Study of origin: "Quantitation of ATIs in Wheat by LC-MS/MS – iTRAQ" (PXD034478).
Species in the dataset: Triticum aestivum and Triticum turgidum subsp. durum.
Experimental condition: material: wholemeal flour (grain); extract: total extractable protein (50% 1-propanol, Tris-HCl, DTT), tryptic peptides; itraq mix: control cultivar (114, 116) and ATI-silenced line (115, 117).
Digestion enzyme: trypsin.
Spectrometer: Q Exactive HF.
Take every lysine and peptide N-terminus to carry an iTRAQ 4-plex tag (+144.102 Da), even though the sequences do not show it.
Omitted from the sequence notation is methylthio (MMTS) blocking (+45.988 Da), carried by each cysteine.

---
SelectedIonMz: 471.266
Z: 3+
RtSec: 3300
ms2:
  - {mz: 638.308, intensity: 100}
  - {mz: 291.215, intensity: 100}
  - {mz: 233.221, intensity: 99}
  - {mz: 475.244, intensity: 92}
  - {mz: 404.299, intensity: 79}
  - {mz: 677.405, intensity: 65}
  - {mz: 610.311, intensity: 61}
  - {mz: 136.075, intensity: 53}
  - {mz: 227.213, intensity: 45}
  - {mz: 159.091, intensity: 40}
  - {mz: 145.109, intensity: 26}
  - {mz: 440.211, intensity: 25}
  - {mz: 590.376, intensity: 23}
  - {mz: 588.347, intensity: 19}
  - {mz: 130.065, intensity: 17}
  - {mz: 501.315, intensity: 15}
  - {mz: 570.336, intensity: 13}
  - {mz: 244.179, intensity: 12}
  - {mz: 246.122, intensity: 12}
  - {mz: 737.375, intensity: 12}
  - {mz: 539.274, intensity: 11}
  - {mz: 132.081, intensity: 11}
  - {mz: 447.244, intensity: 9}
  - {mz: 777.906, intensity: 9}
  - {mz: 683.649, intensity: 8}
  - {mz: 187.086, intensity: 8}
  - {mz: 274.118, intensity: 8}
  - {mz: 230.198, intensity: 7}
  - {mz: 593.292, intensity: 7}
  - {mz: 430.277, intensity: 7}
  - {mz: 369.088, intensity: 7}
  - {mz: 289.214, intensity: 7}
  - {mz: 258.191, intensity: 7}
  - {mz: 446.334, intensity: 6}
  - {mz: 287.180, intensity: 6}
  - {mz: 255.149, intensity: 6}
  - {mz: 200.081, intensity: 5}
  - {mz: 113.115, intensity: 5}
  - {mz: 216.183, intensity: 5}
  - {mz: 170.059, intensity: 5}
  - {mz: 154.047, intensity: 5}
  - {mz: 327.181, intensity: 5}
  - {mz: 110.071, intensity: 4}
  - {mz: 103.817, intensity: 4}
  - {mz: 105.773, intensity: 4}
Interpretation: LTAASITAVCK [99%]
Modifications: only the fixed ones | Chemical formula: C55[13C]6H110N14[15N]2O17S2 | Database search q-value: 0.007 | Neutral mass: 1410.776 Da | Residues the ladder does not order: T2-A3, I6-T7
Marked peaks:
291.215	y1
440.211	y2
539.274	y3
610.311	y4
258.191	b1
430.277	b3
501.315	b4
588.347	b5
593.292	y4-NH3
447.244	y7-H2O^2
570.336	b5-H2O
230.198	a1
145.109	whole tag